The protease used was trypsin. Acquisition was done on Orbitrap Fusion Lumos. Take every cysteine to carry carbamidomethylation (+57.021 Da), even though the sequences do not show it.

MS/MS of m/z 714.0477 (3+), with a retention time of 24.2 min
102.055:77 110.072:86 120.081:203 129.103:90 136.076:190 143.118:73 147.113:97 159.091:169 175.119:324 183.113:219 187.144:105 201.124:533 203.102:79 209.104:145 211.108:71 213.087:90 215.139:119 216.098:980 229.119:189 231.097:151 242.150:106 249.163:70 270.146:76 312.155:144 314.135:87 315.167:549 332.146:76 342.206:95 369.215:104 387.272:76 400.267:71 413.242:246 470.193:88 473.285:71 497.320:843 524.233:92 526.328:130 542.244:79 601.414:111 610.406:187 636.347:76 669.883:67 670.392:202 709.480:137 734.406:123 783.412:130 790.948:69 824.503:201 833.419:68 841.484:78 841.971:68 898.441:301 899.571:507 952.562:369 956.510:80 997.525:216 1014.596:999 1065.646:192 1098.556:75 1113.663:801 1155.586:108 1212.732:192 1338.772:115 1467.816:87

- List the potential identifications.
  {"EVTETIESWIQDVLPPKR": "high"}

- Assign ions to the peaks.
  102.055 a1; 159.091 immonium W; 175.119 y1; 201.124 a2; 211.108 b2-H2O; 229.119 b2; 249.163 y4++; 312.155 b3-H2O; 314.135 internal TET-H2O; 332.146 internal TET; 400.267 y3; 497.320 y4; 542.244 b5-H2O; 610.406 y5; 669.883 y11++; 709.480 y6; 734.406 y12++; 790.948 y13++; 824.503 y7; 841.484 y14++; 952.562 y8; 956.510 y16++; 997.525 y17-NH3++; 1065.646 y9; 1338.772 y11; 1467.816 y12
Likely also present: TNVVDGQLTIIVR (2+, m/z 714.41): 216.098 b2; 315.167 b3; 387.272 y3; 899.571 y8; 1014.596 y9; 1113.663 y10; 1212.732 y11